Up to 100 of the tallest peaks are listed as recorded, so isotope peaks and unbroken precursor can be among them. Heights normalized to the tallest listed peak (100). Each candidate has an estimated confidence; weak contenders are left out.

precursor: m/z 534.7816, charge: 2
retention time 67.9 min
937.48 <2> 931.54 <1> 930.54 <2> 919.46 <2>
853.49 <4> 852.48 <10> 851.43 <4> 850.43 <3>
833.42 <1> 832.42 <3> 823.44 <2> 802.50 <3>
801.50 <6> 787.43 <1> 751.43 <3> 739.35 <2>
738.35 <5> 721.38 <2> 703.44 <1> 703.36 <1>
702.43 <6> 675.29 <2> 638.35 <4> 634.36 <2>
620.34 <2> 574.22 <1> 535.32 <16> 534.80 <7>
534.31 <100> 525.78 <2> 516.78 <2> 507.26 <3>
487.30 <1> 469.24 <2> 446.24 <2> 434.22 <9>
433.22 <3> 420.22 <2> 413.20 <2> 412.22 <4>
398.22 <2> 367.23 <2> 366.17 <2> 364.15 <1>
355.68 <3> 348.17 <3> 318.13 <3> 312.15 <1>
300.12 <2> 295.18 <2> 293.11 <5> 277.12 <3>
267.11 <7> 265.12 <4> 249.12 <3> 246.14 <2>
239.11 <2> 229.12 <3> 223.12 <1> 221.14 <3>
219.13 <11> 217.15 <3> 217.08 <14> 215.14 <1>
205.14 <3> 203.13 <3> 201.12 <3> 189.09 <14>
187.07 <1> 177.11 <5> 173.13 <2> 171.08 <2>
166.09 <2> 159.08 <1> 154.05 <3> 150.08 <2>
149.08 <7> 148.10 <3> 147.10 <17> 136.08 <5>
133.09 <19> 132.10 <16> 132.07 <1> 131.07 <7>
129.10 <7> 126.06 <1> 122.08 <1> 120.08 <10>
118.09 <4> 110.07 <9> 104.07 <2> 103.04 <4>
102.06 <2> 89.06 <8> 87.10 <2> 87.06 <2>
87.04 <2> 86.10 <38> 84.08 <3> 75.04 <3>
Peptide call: SETLKGSFSL (99%)
Bonds covered: 6 of 9
Protein: Tyrosine-protein kinase Lyn (LYN, P07948)
Residues: 158-167
Organism: Homo sapiens
Residues whose order the peaks leave open: S1-E2, K5-S7
Peak assignments: {"84.08": "imm. K-NH3", "86.10": "imm. L/I", "87.10": "imm. L/I 13C", "102.06": "imm. E", "120.08": "imm. F", "132.10": "y1", "189.09": "a2", "201.12": "y2-H2O", "217.08": "b2", "219.13": "y2", "300.12": "b3-H2O", "318.13": "b3", "413.20": "b4-H2O", "420.22": "internal-KGSF", "469.24": "b9²⁺", "525.78": "prec-H2O²⁺", "620.34": "y6-H2O", "638.35": "y6", "703.36": "b7", "751.43": "y7", "832.42": "b8-H2O", "833.42": "b8-H2O 13C", "850.43": "b8", "852.48": "y8", "853.49": "y8 13C", "919.46": "b9-H2O"}

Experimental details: Species of origin: Homo sapiens. Recorded for this sample: strain: HMy2.C1R transfected with HLA-B*40:02; material: B lymphoblastoid cells; extract: HLA class I-bound peptides (W6/32 immunoaffinity, acid elution). Which protease was used? None; the peptides were measured undigested. Mass spectrometer Q Exactive, fragmentation HCD.